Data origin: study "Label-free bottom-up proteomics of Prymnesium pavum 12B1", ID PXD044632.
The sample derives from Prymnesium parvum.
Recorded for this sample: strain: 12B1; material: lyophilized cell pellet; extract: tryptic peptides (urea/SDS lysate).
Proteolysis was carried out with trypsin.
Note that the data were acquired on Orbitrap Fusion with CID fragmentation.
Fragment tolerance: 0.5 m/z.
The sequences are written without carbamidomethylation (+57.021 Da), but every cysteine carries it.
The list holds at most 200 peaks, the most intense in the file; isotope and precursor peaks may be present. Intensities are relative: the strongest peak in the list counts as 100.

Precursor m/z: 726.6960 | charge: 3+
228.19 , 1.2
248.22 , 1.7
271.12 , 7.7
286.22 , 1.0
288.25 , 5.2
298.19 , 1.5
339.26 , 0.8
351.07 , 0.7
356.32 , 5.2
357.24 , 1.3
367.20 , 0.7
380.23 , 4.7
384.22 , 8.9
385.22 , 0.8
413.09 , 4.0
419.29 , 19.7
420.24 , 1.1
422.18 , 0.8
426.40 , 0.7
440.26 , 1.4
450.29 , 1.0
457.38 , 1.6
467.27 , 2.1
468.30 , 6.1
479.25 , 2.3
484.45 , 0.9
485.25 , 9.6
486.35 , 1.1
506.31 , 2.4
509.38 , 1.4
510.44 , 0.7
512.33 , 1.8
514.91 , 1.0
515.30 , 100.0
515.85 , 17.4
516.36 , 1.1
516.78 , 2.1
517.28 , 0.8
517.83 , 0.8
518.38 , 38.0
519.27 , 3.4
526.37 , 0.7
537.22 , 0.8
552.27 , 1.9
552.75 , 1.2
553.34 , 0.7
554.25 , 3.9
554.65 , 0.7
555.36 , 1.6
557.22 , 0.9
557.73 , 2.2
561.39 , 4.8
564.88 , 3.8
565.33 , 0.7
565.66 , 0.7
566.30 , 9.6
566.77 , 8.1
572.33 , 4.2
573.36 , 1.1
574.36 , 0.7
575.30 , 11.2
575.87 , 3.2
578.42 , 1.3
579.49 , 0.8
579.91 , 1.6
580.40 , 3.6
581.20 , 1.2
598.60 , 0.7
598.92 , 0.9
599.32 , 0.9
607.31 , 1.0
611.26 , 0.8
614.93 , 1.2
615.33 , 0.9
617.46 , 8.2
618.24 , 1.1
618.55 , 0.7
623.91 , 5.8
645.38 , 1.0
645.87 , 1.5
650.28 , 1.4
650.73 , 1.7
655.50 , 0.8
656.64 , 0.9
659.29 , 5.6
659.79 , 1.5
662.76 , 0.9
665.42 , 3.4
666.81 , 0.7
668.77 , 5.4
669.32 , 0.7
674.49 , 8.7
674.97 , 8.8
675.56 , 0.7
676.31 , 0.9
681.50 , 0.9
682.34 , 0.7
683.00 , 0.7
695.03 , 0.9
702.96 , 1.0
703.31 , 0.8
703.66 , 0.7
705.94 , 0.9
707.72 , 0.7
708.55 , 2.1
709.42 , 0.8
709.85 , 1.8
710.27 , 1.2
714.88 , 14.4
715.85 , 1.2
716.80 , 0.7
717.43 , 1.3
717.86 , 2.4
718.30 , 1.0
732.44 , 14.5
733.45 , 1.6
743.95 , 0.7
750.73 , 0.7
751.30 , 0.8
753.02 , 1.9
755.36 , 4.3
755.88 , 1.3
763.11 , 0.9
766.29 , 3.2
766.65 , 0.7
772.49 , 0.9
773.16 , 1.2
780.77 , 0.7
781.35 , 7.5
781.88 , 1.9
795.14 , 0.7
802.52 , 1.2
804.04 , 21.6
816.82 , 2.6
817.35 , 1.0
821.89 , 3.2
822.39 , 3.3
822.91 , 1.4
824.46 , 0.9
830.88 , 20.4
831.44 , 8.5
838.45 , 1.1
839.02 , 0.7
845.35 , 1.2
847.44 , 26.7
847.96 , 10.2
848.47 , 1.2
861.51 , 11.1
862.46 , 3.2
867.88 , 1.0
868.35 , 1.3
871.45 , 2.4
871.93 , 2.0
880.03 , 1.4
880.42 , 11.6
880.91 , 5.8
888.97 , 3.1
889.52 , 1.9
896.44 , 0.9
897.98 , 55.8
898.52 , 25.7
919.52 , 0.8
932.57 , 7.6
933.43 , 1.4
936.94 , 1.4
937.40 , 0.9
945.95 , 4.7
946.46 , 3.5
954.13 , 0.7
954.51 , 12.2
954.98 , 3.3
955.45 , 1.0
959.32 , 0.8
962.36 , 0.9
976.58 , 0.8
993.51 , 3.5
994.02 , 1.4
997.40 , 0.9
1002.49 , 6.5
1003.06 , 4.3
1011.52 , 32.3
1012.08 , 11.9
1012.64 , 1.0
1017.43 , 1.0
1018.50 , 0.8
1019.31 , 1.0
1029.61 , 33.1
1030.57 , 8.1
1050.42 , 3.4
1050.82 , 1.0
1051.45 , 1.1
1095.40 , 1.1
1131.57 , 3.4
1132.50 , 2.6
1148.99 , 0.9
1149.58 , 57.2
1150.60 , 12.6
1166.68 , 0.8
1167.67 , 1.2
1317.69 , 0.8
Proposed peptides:
1. GVNLTSPHEDVPAEDVVMLR 99%
Modified residues: none | Molecular formula: C93H152N26O32S | Precursor mass error: -5.7 ppm | Intensity explained: 66% | Backbone bonds with an ion: 15 of 19 | Source protein: inorganic diphosphatase (AB1Y20_020116, A0AB34JWA3) | Residues: 128-147 | Species: Prymnesium parvum | Order taken from the database: G1-V2, H8-D10, L19-R20
Marked peaks:
  288.25 y2
  384.22 b4
  385.22 b4 iso1
  419.29 y3
  420.24 y3 iso1
  485.25 b5
  486.35 b5 iso1
  515.30 y9^2
  518.38 y4
  519.27 y4 iso1
  554.25 b6-18
  564.88 y10^2
  566.30 b11-18^2
  572.33 b6
  573.36 b6 iso1
  575.30 b11^2
  617.46 y5
  623.91 b12^2
  659.29 b13^2
  674.97 y18^3
  714.88 b14-18^2
  732.44 y6
  733.45 y6 iso1
  755.36 y13^2
  781.35 b15^2
  804.04 y14^2
  830.88 b16^2
  847.44 y15^2
  861.51 y7
  862.46 y7 iso1
  880.42 b17^2
  888.97 y16-18^2
  897.98 y16^2
  932.57 y8
  933.43 y8 iso1
  954.51 y17^2
  1011.52 y18^2
  1029.61 y9
  1030.57 y9 iso1
  1050.42 b10
  1131.57 b11-18
  1132.50 b11-18 iso1
  1149.58 b11
  1150.60 b11 iso1